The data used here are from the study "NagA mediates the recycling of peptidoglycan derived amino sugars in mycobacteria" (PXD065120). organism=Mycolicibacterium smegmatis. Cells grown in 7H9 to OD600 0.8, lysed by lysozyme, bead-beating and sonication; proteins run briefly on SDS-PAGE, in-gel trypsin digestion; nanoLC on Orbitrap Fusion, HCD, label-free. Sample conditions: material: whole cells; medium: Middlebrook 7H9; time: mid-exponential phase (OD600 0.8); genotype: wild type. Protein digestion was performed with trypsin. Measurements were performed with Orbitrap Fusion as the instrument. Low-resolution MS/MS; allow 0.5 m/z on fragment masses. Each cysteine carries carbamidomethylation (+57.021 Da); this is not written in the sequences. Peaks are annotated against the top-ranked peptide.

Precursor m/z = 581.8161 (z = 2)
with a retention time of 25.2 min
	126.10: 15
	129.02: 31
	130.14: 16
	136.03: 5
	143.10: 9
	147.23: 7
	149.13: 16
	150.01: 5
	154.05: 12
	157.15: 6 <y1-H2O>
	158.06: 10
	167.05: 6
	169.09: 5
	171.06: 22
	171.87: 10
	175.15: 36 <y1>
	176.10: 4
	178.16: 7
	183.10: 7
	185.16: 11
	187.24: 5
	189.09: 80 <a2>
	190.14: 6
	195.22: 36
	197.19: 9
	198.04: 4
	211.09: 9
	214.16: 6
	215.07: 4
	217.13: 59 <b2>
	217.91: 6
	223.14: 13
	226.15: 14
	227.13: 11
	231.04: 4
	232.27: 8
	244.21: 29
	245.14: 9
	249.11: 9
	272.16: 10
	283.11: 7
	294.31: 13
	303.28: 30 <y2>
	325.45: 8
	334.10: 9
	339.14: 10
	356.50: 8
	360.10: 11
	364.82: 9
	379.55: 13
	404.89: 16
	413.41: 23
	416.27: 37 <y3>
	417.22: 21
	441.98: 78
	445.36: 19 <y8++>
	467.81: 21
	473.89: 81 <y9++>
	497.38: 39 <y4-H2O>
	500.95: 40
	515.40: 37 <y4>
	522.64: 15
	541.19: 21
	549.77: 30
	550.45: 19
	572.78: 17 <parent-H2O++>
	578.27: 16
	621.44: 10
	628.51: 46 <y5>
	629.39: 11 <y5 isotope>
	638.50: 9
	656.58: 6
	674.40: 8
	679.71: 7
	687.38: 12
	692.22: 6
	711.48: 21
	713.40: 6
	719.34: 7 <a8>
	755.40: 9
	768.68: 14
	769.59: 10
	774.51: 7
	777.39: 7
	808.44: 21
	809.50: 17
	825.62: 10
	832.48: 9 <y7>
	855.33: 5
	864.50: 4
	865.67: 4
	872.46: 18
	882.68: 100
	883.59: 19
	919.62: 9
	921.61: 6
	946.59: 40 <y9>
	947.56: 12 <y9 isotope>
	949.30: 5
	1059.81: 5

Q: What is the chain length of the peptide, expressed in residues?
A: 11 residues in total.

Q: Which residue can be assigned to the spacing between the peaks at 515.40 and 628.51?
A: The gap is 113.11, which matches leucine or isoleucine (L/I), residue mass 113.08.

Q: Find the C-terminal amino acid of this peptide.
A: It is arginine (R).

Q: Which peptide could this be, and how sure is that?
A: SEGGGM[Oxidation]LVLKR (prob. 99%)